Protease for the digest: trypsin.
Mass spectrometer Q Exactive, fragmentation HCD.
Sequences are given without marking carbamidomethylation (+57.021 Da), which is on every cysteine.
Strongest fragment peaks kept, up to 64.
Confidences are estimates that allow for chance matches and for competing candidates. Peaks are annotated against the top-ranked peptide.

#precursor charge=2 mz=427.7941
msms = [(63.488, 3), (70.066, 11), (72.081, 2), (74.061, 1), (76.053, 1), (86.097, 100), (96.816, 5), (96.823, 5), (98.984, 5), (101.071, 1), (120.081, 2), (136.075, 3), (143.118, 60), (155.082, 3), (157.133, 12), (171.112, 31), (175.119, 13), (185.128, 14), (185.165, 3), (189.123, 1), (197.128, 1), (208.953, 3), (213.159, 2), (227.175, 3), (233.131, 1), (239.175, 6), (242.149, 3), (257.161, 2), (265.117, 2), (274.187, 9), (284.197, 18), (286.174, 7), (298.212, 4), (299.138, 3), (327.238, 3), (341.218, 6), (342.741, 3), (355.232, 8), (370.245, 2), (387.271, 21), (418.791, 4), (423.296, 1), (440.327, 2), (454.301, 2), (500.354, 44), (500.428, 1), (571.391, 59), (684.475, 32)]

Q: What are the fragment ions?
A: [(175.119, "y1"), (274.187, "y2"), (387.271, "y3"), (500.354, "y4"), (571.391, "y5"), (684.475, "y6"), (342.741, "y6^2"), (171.112, "b2"), (284.197, "b3"), (355.232, "b4"), (257.161, "y2-NH3"), (370.245, "y3-NH3"), (143.118, "a2"), (327.238, "a4"), (418.791, "parent-H2O^2"), (157.133, "LA-CO internal"), (185.128, "LA internal"), (185.165, "LV-CO internal"), (213.159, "LV internal"), (227.175, "LL internal"), (298.212, "LLA internal"), (72.081, "immonium V"), (86.097, "immonium L/I")]

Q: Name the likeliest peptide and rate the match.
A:
1) GLLALLVR [0.99]

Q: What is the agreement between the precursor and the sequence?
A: Using the theoretical m/z of 427.7947, one obtains an error of -1.5 ppm.